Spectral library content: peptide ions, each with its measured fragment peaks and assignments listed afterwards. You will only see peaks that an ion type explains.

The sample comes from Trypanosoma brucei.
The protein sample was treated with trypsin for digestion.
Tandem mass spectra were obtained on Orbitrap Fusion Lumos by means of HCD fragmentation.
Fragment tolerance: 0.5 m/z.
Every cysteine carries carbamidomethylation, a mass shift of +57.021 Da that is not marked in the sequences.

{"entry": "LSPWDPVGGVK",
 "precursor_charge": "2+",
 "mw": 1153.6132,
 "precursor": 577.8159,
 "mass": [129.21,130.19,147.19,159.16,173.18,201.20,246.21,303.27,360.29,459.29,477.95,556.45,557.43,671.43,672.42,857.54,858.51,954.60,955.55],
 "relInt": [11,13,15,15,20,10,5,7,20,6,59,100,23,49,16,49,22,16,9],
 "label": ["y1-H2O","y1-NH3","y1","immonium W","a2","b2","y2","y3","y4","y5","y9²⁺","y6","y6+i","y7","y7+i","y8","y8+i","y9","y9+i"]}
Assignment confidence: 99%